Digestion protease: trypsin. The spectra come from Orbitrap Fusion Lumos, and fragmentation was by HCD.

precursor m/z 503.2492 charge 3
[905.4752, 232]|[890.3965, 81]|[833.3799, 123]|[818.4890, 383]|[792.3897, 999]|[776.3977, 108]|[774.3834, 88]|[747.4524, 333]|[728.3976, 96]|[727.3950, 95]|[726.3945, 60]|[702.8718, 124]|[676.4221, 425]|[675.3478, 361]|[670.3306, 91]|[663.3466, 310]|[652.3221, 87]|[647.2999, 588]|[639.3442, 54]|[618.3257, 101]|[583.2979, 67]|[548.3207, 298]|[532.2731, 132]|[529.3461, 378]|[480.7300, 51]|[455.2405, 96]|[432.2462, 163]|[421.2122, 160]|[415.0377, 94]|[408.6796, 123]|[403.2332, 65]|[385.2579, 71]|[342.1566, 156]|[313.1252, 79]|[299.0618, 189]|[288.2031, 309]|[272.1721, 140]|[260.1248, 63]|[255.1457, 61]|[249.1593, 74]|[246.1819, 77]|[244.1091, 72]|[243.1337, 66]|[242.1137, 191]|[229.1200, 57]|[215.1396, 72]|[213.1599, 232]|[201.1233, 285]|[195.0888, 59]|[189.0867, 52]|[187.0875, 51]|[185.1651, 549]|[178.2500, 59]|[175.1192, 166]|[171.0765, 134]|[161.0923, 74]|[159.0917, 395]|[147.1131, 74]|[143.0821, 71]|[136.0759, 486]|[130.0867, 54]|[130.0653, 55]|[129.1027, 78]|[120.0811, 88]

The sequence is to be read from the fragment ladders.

The precursor sits at m/z 503.2492 with charge 3+, so the neutral mass is 1506.726 Da.

y ions in order from the C-terminus, measured from water plus a proton (19.018):
y1 147.1131: +128.0953 = K
y2 246.1819: +99.0688 = V
y? 432.2462: +186.0643 = a gap (could be W, or A + D, or E + G, in either order)
y? 618.3257: +186.0795 = W
y? 675.3478: +57.0221 = G
Last y ion to MH+: 832.39 = an unassigned stretch

b series, reading in from the N-terminus, initial value a proton (1.007):
b2 195.0888: +194.0815 = a gap (could be G + H, in either order)
b3 342.1566: +147.0678 = F
b4 455.2405: +113.0839 = L/I
b5 583.2979: +128.0574 = Q
b6 670.3306: +87.0327 = S

Joining the ladders at b 670.3306 and y 675.3478: 163.06 = Y

So far the sequence reads [gap 194.0815]FLQSYGW[gap 186.0643]VK, with masses in place of the unread parts. I and L are not distinguished.

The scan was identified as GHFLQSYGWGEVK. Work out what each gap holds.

GH weighs 194.080, for the gap of 194.0815.
GE weighs 186.064, for the gap of 186.0643.
The whole peptide comes to 1506.726 Da, against 1506.726 measured.

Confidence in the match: 0.99
Peak labels: 120.0811 -> imm F | 129.1027 -> y1-H2O | 130.0867 -> y1-NH3 | 136.0759 -> imm Y | 147.1131 -> y1 | 159.0917 -> imm W | 195.0888 -> b2 | 246.1819 -> y2 | 342.1566 -> b3 | 432.2462 -> y4 | 455.2405 -> b4 | 583.2979 -> b5 | 618.3257 -> y5 | 652.3221 -> b6-H2O | 670.3306 -> b6 | 675.3478 -> y6
Likely co-fragmented peptide: VLEDYLPR (2+), giving 175.1192 -> y1 | 213.1599 -> b2 | 272.1721 -> y2 | 385.2579 -> y3 | 548.3207 -> y4 | 663.3466 -> y5 | 792.3897 -> y6 | 905.4752 -> y7